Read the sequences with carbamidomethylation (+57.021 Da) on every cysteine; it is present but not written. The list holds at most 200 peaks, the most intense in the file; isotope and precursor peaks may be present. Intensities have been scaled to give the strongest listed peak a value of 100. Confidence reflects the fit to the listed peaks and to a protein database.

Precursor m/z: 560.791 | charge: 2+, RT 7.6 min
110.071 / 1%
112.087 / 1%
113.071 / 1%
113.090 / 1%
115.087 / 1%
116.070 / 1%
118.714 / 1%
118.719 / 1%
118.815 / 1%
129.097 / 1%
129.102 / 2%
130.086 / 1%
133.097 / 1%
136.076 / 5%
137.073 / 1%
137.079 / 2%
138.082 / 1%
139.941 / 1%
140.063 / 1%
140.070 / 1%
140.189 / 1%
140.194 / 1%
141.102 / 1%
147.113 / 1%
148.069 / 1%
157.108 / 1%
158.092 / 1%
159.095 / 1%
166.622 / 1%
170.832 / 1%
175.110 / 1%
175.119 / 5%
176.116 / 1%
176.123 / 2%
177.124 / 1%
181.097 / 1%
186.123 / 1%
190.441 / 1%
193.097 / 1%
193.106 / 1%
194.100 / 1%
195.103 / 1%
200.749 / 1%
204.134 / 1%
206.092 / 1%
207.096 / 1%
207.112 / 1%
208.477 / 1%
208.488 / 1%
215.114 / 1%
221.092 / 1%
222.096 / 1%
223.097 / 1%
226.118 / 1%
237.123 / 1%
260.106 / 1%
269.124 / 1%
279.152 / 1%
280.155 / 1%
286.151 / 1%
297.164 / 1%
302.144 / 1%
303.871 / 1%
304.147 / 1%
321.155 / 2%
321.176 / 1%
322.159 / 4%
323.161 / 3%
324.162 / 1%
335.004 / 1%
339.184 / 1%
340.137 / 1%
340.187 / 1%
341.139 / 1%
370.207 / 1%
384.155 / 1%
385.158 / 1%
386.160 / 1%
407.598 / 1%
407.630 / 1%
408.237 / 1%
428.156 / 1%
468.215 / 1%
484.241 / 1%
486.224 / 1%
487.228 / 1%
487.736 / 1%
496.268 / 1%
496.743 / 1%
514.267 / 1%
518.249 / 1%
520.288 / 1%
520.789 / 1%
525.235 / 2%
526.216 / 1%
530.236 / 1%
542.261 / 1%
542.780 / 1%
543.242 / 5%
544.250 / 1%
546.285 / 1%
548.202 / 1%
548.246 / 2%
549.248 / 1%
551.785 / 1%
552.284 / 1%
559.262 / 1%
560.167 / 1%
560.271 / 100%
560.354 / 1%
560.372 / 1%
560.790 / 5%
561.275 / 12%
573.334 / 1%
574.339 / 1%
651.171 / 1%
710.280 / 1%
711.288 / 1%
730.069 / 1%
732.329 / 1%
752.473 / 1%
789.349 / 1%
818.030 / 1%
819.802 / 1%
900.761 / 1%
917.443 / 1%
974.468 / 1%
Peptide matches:
1. ERFDPSGKGK (probable, 90%)
Mods: none
Theoretical neutral mass: 1119.5673 Da
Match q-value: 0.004
From protein: Tubulin polymerization-promoting protein (TPPP, O94811)
Position in protein: 178-187
Species: Homo sapiens
Ions assigned:
112.087,immonium R-NH3
113.090,immonium R-NH3 iso1
129.102,y(1)-H2O
130.086,y(1)-NH3
147.113,y(1)
186.123,y(2)-H2O
204.134,y(2)
269.124,b(2)-NH3
286.151,b(2)
487.736,b(9)++
496.268,y(9)++
530.236,b(4)-H2O
548.246,b(4)
549.248,b(4) iso1
551.785,precursor-H2O++
552.284,precursor-H2O++ iso1
560.790,precursor++
573.334,y(6)
574.339,y(6) iso1
732.329,b(6)
789.349,b(7)
917.443,b(8)
974.468,b(9)

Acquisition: Sample source (organism): Homo sapiens. Sample conditions: material: right atrium biopsy; clinical group: mitral valve regurgitation; fraction: 1. Proteolysis was carried out with trypsin. Mass spectrometer Q Exactive, fragmentation HCD.